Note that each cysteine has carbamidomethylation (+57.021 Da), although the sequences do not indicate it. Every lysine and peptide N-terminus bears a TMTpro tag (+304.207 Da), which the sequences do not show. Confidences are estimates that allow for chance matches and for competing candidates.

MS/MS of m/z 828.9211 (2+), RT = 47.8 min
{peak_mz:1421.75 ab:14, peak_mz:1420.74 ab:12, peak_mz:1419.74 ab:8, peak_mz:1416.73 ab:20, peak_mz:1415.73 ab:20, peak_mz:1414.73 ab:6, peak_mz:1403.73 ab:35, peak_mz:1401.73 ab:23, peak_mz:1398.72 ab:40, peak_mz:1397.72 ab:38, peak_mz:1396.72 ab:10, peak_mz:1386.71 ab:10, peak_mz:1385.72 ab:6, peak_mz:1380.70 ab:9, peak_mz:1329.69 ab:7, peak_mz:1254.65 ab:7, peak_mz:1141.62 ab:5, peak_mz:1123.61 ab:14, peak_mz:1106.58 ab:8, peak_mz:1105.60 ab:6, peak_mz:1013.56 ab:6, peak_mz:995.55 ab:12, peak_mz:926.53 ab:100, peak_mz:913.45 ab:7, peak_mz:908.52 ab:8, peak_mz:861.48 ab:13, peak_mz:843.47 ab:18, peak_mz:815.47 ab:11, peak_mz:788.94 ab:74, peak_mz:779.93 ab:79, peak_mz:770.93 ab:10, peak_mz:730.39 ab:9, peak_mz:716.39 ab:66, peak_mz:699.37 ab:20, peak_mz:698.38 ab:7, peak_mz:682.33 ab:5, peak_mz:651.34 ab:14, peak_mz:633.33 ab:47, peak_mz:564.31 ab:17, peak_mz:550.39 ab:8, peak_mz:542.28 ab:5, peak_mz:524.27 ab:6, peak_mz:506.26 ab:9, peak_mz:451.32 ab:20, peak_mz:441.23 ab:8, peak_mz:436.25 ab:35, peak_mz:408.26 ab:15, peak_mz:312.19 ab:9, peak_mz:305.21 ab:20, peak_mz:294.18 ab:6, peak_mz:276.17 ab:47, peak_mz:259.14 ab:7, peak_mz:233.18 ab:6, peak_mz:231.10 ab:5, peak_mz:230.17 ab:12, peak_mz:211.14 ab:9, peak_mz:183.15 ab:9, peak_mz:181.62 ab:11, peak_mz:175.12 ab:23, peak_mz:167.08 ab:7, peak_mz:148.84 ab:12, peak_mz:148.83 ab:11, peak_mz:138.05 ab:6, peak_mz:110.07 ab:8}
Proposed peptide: MQS(+79.97)PIPLTETR
Posterior probability: 99%
Modifications: phosphorylation on S3; Elemental formula: C62[13C]7H119N16[15N]2O24PS; Precursor error: -0.1 ppm; Matched intensity: 53%; Bonds covered: 7 of 10; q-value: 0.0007; Protein's organism: Homo sapiens
Fragment ions: 926.53: y8; 779.93: prec-H3PO4++; 716.39: y6; 276.17: y2; 633.33: b3-H3PO4; 436.25: b1; 175.12: y1; 699.37: y6-NH3; 305.21: cleaved tag; 843.47: b5-H3PO4; 564.31: b2; 408.26: a1; 1123.61: y10-H3PO4; 995.55: y9-H3PO4; 506.26: y4; 312.19: int(PLT); 183.15: int(PI-CO); 211.14: int(PI); 730.39: b4-H3PO4; 441.23: int(PLTE); 908.52: y8-H2O; 259.14: y2-NH3; 698.38: y6-H2O; 294.18: int(PLT-H2O); 542.28: int(PLTET); 231.10: int(TE)

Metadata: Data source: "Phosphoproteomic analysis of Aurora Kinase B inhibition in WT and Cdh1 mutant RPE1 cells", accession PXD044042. Derived from Homo sapiens. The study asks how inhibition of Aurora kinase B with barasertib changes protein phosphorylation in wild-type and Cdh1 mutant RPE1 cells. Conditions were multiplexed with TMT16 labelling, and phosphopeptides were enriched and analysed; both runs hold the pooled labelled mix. The sample: strain: RPE1; material: cells; tmt mix: wild type and Cdh1 mutant, barasertib and untreated. The digest was prepared with trypsin. Peptides were fragmented with HCD and the spectra were recorded on Orbitrap Eclipse.